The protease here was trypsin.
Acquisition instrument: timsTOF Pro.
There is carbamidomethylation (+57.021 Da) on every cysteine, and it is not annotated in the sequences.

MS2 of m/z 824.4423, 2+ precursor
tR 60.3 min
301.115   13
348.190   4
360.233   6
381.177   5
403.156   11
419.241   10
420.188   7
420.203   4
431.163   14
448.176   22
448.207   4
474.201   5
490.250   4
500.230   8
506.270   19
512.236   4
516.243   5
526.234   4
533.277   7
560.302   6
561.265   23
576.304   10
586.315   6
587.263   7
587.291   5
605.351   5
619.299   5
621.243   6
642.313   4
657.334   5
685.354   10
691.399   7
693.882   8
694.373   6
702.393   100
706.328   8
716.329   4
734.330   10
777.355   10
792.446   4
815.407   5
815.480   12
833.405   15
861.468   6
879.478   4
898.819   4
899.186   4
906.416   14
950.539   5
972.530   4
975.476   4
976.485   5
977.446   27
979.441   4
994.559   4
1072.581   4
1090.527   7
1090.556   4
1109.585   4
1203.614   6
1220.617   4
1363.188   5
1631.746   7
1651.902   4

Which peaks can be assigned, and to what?
b3 360.23; y3 419.24; y4 506.27; b5 576.30; y6 702.39; y7 815.48; b7 833.41; y9 1072.58

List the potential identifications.
VLFTDQEIPVSPFR
Est. probability: 0.99
Also possible: none

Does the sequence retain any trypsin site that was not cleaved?
The peptide contains none.